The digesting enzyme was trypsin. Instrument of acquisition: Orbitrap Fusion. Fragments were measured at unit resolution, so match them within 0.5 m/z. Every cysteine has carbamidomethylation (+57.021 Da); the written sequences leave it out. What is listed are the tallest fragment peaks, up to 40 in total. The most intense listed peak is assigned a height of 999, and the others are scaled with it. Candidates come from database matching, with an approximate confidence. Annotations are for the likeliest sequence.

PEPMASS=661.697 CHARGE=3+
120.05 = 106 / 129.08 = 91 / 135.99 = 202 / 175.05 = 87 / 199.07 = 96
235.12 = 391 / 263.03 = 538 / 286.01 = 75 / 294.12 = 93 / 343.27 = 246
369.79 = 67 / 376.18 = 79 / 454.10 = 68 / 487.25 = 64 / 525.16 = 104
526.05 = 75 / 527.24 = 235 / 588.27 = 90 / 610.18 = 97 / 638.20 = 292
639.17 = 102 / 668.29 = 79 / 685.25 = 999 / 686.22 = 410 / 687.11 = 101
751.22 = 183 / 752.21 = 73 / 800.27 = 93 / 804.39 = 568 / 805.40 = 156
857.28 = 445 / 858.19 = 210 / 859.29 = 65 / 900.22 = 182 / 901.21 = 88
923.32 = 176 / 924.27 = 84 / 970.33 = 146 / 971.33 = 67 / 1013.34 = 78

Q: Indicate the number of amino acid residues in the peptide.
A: 18 amino acid residues.

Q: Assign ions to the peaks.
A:
175.05: y1
487.25: y4
588.27: y5
685.25: y6
343.27: y6 2+
800.27: y7
857.28: y8
970.33: y9
804.39: y15 2+
263.03: b2
376.18: b3
900.22: b8
1013.34: b9
668.29: y6-NH3
235.12: a2
135.99: immonium Y
686.22: y6 isotope
858.19: y8 isotope
901.21: b8 isotope
971.33: y9 isotope

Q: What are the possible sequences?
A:
* VYIPPVCALLGDPTVNVR 99%